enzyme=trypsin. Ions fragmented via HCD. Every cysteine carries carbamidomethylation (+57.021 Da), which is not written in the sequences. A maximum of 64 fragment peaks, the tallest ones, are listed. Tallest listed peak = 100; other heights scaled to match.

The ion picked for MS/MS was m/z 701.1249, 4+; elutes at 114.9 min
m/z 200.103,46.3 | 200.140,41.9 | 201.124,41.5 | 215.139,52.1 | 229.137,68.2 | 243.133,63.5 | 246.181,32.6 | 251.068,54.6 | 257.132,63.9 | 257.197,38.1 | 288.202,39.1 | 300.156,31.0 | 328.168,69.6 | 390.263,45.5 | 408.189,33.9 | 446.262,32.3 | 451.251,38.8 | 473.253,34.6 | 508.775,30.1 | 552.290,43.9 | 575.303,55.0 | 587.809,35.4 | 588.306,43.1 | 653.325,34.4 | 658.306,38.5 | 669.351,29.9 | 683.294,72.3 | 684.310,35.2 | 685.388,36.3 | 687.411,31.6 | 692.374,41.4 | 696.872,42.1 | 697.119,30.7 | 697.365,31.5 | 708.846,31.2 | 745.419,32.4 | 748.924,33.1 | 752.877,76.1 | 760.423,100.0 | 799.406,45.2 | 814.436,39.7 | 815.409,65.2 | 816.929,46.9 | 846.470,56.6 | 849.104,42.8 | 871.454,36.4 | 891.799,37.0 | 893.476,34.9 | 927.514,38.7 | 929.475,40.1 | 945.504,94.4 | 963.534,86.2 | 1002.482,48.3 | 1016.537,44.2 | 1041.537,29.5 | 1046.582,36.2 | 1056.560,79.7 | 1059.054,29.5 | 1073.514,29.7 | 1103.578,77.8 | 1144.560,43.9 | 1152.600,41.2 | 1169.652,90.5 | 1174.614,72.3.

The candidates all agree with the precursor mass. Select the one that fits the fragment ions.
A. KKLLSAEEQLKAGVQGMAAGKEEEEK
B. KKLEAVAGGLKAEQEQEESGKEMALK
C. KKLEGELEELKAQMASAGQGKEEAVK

C, KKLEGELEELKAQMASAGQGKEEAVK. For the b and y ions, the match counts are 3 for A, 3 for B and 27 for C.

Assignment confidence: 0.99
Fragment annotation:
- 246.181: y2 +VK
- 446.262: y4 +EA
- 575.303: y5 +E
- 760.423: y7 +GK
- 945.504: y9 +GQ
- 473.253: y9 2+
- 1016.537: y10 +A
- 508.775: y10 2+
- 1103.578: y11 +S
- 552.290: y11 2+
- 1174.614: y12 +A
- 587.809: y12 2+
- 653.325: y13 2+ +M
- 752.877: y15 2+ +AQ
- 816.929: y16 2+ +K
- 1059.054: y20 2+
- 849.104: y24 3+
- 891.799: y25 3+ +K
- 257.197: b2 +KK
- 685.388: b6
- 229.137: b6 3+
- 927.514: b8 +LE
- 1056.560: b9 +E
- 1169.652: b10 +L
- 748.924: b13 2+ +KAQ
- 814.436: b14 2+ +M
- 893.476: b16 2+ +AS
- 871.454: y8-NH3
- 708.846: y14-NH3 2+
- 929.475: y18-NH3 2+
- 1152.600: b10-NH3
- 1041.537: b20-NH3 2+
- 696.872: p-NH3 4+
- 200.103: internal AQ
- 200.140: internal KA
- 215.139: internal LE-CO
- 243.133: internal LE
- 300.156: internal LEG
- 588.306: y12 2+ isotope
- 697.119: p-NH3 4+ isotope
- 697.365: p-NH3 4+ 2nd isotope